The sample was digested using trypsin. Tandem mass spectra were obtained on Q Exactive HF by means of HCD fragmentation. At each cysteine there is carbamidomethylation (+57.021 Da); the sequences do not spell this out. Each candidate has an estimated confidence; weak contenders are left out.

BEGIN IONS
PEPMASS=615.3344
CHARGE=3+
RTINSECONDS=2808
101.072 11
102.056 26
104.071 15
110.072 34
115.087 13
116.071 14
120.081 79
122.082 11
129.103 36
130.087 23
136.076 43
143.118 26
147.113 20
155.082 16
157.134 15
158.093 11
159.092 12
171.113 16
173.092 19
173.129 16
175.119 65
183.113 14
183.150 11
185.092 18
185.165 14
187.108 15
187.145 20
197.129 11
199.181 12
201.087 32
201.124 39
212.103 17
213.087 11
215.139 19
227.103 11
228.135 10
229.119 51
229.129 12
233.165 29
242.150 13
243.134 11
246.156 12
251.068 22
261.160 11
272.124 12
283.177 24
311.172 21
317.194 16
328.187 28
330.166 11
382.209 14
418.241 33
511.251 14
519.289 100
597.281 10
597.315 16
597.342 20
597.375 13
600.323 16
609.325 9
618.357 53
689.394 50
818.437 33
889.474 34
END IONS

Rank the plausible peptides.
LDLTTTPGGVAEAVTTAAR
How sure: 99%

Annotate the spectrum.
102.056 E immonium, 158.093 y1-NH3, 175.119 y1, 201.124 a2, 212.103 internal PGG, 228.135 internal GVA, 229.119 b2, 229.129 y2-NH3, 246.156 y2, 272.124 internal AEA, 311.172 internal PGGV, 317.194 y3, 330.166 internal DLT, 382.209 internal PGGVA, 418.241 y4, 511.251 internal PGGVAE, 519.289 y5, 600.323 y13^2, 609.325 precursor-H2O^3, 618.357 y6, 689.394 y7, 818.437 y8, 889.474 y9

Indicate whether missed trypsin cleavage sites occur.
No.

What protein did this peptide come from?
SMP domain-containing protein (CFC21_079484, A0A9R1I143, Triticum aestivum), residues 242 to 260; number of other genes with the same peptide: 3.

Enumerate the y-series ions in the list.
y1, y2, y3, y4, y5, y6, y7, y8, y9 and y13.